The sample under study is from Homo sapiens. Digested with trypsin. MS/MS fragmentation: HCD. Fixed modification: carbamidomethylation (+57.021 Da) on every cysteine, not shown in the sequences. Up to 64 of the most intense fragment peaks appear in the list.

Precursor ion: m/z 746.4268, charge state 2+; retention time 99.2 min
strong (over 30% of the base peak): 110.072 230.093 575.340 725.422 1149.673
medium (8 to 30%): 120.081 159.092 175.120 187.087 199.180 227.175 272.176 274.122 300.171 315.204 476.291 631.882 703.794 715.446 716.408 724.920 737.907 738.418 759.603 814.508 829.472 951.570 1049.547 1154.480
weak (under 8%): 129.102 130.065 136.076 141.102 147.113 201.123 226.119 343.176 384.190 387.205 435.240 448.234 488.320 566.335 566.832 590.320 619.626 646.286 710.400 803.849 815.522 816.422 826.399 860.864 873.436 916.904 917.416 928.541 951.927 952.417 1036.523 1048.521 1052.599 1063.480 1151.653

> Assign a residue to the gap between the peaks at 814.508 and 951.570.
The step is 137.062; histidine (H) has residue mass 137.059 and matches it.

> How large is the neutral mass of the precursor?
1490.839 Da, which is the difference m/z − 1.00728 multiplied by 2.

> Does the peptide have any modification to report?
Yes, report carbamylation on the N-terminus.

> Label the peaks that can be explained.
| m/z | ion |
|---|---|
| 175.120 | y1 |
| 488.320 | y4 |
| 715.446 | y6 |
| 814.508 | y7 |
| 951.570 | y8 |
| 476.291 | y8++ |
| 1149.673 | y10 |
| 575.340 | y10++ |
| 631.882 | y11++ |
| 230.093 | b1 |
| 343.176 | b2 |
| 566.335 | y10-H2O++ |
| 566.832 | y10-NH3++ |
| 737.907 | precursor-NH3++ |
| 201.123 | int. VT |
| 110.072 | H immonium |
| 159.092 | W immonium |

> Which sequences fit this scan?
  [Carbamyl]-WLPTHVQVTVLR, probability 99%

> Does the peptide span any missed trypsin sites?
No missed sites.

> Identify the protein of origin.
Rab11 family-interacting protein 5 (RAB11FIP5, Q9BXF6), residues 16 to 27.

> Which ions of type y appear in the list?
y1, y4, y6, y7, y8, y10 and y11.